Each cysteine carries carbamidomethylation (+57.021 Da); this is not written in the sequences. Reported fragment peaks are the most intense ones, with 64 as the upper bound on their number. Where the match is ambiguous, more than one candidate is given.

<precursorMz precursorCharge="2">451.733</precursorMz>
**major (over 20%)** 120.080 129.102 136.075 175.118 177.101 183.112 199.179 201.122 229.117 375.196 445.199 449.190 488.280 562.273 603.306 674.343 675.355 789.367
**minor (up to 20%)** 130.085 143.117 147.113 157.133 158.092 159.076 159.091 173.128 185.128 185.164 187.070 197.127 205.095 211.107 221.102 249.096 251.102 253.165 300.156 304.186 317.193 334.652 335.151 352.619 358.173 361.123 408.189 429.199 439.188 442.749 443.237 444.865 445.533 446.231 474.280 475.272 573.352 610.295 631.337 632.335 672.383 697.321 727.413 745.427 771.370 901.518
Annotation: y1 (175.118) | y3 (375.196) | y4 (488.280) | y5 (603.306) | y6 (674.343) | y7 (789.367) | b2 (229.117) | b3 (300.156) | y1-NH3 (158.092) | y3-NH3 (358.173) | b2-H2O (211.107) | a2 (201.122)
First choice: LDADIAER
P(correct): 99%
Cleavages seen: 6 of 7
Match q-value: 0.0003
Protein: Probable pre-mRNA-splicing factor ATP-dependent RNA helicase mog-4 (mog-4, O45244)
Taxon: Caenorhabditis elegans
Precursor neutral mass: 901.451 Da

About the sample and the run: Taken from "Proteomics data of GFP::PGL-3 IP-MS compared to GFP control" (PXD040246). Biological source: Caenorhabditis elegans. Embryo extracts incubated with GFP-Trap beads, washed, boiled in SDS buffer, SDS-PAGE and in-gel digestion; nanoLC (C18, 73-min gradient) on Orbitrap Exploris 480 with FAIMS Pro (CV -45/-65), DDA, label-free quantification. The sample: material: embryos; treatment: heat stress (26 °C); extract: GFP-Trap immunoprecipitation. The peptides come from proteins digested with trypsin. The peptide ions were fragmented by HCD; the mass spectrometer was Orbitrap Exploris 480.